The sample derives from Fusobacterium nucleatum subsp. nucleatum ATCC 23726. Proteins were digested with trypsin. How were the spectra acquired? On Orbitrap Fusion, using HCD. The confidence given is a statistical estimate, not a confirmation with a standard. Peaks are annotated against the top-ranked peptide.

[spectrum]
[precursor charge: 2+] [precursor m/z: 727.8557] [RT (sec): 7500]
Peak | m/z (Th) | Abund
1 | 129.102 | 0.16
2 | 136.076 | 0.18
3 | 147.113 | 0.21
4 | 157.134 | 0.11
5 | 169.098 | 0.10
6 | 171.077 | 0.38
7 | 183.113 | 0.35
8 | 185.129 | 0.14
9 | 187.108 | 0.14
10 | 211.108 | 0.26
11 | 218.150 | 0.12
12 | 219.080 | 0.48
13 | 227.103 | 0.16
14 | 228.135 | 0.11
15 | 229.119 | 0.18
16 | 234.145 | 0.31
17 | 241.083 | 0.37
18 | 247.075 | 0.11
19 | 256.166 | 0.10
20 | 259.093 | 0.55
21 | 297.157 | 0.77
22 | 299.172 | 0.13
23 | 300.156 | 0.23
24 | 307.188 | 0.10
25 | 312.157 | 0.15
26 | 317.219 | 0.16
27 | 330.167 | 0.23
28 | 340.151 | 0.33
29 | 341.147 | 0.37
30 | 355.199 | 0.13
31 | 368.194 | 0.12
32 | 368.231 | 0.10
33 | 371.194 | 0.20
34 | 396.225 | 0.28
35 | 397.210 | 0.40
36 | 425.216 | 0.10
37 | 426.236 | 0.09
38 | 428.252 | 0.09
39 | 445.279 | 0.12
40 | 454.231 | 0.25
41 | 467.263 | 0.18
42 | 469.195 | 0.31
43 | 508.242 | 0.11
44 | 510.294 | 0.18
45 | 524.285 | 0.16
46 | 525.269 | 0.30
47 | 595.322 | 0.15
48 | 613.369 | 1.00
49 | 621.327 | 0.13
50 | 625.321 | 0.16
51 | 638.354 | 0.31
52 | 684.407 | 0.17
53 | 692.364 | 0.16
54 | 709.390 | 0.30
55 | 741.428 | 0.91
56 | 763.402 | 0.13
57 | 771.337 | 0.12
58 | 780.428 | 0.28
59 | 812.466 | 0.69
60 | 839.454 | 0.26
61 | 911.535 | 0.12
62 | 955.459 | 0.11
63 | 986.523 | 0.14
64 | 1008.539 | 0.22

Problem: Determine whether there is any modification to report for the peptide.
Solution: Yes - cyclisation to pyroglutamate on the N-terminus.

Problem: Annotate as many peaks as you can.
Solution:
mz,ion
129.102,y_1-H2O
136.076,imm Y
147.113,y_1
183.113,a_2
211.108,b_2
234.145,y_2
312.157,a_3
330.167,internal LTD
340.151,b_3
397.210,y_3
469.195,b_4
510.294,y_4
625.321,y_5
839.454,y_7
986.523,y_8

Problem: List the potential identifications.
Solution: (-17.03)-QVEEFLTDIYSK (99%)

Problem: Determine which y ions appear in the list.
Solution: y1, y2, y3, y4, y5, y7 and y8.